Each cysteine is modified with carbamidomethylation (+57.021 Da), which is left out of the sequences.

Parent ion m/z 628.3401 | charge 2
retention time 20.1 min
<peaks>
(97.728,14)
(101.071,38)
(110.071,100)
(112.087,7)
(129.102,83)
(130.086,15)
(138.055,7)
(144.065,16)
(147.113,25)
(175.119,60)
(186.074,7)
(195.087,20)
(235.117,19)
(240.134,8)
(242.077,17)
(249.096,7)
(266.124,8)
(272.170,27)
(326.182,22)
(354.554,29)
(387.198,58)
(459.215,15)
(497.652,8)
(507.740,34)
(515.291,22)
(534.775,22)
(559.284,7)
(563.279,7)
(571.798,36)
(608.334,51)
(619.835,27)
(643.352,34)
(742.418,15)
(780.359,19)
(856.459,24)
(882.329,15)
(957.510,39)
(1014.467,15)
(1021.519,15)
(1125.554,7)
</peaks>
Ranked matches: {"IGQTNVQKPDR": 0.99}
Elemental formula: C52H90N18O18
Mass error: -1.9 ppm
Cleavages seen: 8 of 10
Residues the ladder does not order: G2-Q3, P9-D10
Ion assignments:
* 101.07 = immonium Q
* 112.09 = immonium R-17
* 175.12 = y1
* 387.20 = y3
* 515.29 = y4
* 534.78 = y9-17^2+
* 563.28 = y10-17^2+
* 571.80 = y10^2+
* 643.35 = y5
* 742.42 = y6
* 856.46 = y7
* 957.51 = y8
* 1125.55 = y10-17

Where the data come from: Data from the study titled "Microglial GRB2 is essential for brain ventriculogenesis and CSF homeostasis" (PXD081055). The sample was taken from Mus musculus. The proteins were cleaved with trypsin. Note that the data were acquired on Q Exactive Plus with HCD fragmentation.